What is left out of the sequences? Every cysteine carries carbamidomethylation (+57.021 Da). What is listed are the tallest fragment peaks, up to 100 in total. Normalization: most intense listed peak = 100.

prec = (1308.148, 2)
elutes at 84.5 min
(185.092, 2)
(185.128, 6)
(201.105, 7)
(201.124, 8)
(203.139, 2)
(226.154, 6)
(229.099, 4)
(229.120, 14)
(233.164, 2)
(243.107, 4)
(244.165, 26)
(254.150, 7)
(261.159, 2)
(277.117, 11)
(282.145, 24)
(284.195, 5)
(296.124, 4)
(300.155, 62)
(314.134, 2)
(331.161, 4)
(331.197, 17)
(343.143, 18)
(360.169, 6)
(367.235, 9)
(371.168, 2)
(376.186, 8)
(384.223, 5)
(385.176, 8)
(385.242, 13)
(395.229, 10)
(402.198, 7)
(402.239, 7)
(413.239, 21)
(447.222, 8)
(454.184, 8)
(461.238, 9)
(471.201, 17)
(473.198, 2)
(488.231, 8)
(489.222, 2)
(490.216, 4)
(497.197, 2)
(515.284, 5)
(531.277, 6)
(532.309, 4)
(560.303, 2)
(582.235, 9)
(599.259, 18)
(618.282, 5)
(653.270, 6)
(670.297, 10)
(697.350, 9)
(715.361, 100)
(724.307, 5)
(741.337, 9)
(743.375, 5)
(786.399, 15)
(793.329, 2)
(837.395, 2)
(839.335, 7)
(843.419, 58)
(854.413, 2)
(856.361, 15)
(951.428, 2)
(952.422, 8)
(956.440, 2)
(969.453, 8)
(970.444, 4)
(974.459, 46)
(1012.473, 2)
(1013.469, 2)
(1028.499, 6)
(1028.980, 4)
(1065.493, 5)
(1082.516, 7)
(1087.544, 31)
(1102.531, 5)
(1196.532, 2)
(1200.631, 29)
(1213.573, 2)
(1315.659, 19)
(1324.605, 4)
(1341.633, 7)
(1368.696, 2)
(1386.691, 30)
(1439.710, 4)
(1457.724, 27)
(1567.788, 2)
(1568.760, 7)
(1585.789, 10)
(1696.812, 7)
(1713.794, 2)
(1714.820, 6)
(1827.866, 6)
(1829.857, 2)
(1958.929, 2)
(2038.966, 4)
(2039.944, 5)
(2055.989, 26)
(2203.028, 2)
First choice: EVALFPMNQQAADLLMGAPSEAAP[+15.9949]K (moderate) or EVALFPMNQQAADLLMGAP[+15.9949]SEAAPK (very weak)
The doubt is over which residue is modified.
Neutral mass: 2614.281 Da
Fragment annotation for the leading candidate: [(331.197, "y3"), (402.239, "y4"), (531.277, "y5"), (715.361, "y7"), (786.399, "y8"), (843.419, "y9"), (974.459, "y10"), (1087.544, "y11"), (1200.631, "y12"), (1315.659, "y13"), (1386.691, "y14"), (1457.724, "y15"), (1585.789, "y16"), (1958.929, "y19"), (2055.989, "y20"), (1028.499, "y20²⁺"), (2203.028, "y21"), (229.120, "b2"), (300.155, "b3"), (413.239, "b4"), (560.303, "b5"), (384.223, "y4-H2O"), (697.350, "y7-H2O"), (956.440, "y10-H2O"), (1439.710, "y15-H2O"), (1567.788, "y16-H2O"), (1568.760, "y16-NH3"), (1696.812, "y17-NH3"), (2038.966, "y20-NH3"), (282.145, "b3-H2O"), (395.229, "b4-H2O"), (1013.469, "b9-NH3"), (201.124, "a2"), (385.242, "a4"), (532.309, "a5"), (185.092, "int. PS"), (185.128, "int. AL"), (201.105, "int. PM-CO"), (229.099, "int. PM"), (233.164, "int. LF-CO"), (243.107, "int. NQ"), (261.159, "int. LF"), (284.195, "int. VAL"), (296.124, "int. PSE-H2O"), (314.134, "int. PSE"), (343.143, "int. PMN"), (371.168, "int. NQQ"), (471.201, "int. PMNQ"), (599.259, "int. PMNQQ"), (670.297, "int. PMNQQA")]

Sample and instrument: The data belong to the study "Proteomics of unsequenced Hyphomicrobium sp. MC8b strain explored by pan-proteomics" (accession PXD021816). The material is from Hyphomicrobium sp. MC8b. Recorded for this sample: strain: MC8b; material: cells; medium: mineral minimal medium; time: exponential phase; genome: PRJEB40967. Enzyme used for proteolysis: trypsin. Spectra from Q Exactive HF.